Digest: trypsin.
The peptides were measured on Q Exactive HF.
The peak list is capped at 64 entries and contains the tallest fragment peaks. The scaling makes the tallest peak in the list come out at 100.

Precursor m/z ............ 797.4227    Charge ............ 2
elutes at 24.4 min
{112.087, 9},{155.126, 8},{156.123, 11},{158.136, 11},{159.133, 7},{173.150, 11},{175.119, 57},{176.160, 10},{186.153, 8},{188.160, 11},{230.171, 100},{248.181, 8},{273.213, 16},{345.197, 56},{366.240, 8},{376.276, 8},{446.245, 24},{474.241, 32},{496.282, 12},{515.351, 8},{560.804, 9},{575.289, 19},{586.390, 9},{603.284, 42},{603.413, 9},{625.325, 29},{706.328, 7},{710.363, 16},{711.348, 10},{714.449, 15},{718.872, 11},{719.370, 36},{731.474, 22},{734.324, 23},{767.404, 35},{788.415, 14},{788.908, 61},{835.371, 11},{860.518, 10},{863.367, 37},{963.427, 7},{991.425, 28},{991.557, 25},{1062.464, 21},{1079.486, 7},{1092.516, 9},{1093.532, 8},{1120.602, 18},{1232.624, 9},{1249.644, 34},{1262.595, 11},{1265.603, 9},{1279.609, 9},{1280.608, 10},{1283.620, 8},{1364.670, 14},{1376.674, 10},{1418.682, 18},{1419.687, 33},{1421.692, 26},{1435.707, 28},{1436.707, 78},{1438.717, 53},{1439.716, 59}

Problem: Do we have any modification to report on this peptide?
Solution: Yes, as follows: a TMT 6/10/11-plex tag on the N-terminus and a TMT 6/10/11-plex tag on K8.

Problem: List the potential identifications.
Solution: (+229.16)-DEEMEQAK(+229.16)R
Confidence in the match: 0.99

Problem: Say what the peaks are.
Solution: 175.12 y_1, 603.41 y_3, 731.47 y_4, 366.24 y_4^2, 860.52 y_5, 991.56 y_6, 496.28 y_6^2, 1120.60 y_7, 560.80 y_7^2, 1249.64 y_8, 625.33 y_8^2, 345.20 b_1, 474.24 b_2, 603.28 b_3, 734.32 b_4, 863.37 b_5, 991.43 b_6, 1062.46 b_7, 710.36 b_8^2, 515.35 y_2-NH3, 586.39 y_3-NH3, 714.45 y_4-NH3, 1232.62 y_8-NH3, 446.25 a_2, 575.29 a_3, 706.33 a_4, 835.37 a_5, 963.43 a_6, 788.42 p-H2O^2, 788.91 p-NH3^2, 112.09 Imm-R-NH3, 230.17 cleaved tag